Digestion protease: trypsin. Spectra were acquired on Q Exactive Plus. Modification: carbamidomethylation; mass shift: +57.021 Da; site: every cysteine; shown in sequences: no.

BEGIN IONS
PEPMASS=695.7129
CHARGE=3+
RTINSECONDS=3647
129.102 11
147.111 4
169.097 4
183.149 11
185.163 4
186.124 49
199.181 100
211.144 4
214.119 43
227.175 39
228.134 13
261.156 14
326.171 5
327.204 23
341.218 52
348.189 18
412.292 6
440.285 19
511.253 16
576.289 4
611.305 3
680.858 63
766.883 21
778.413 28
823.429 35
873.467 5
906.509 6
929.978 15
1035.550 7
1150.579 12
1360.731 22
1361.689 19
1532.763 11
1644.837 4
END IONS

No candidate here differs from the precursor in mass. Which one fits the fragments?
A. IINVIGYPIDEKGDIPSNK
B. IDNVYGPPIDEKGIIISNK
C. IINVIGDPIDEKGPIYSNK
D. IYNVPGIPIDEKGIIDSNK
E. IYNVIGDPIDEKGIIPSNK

C, which is IINVIGDPIDEKGPIYSNK. Matched b and y ions by option: 10 for A, 3 for B, 17 for C, 4 for D and 3 for E.

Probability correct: 99%
Matched peaks:
m/z 129.102: y(1)-H2O
m/z 147.111: y(1)
m/z 183.149: int PI-CO
m/z 186.124: int KG
m/z 199.181: a(2)
m/z 211.144: int PI
m/z 214.119: int NV
m/z 227.175: b(2)
m/z 228.134: int IN
m/z 261.156: y(2)
m/z 326.171: int DPI
m/z 327.204: int INV
m/z 341.218: b(3)
m/z 348.189: y(3)
m/z 412.292: a(4)
m/z 440.285: b(4)
m/z 511.253: y(4)
m/z 680.858: y(12) 2+
m/z 766.883: y(14) 2+
m/z 778.413: y(7)
m/z 823.429: y(15) 2+
m/z 906.509: y(8)
m/z 929.978: y(17) 2+
m/z 1035.550: y(9)
m/z 1150.579: y(10)
m/z 1360.731: y(12)
m/z 1532.763: y(14)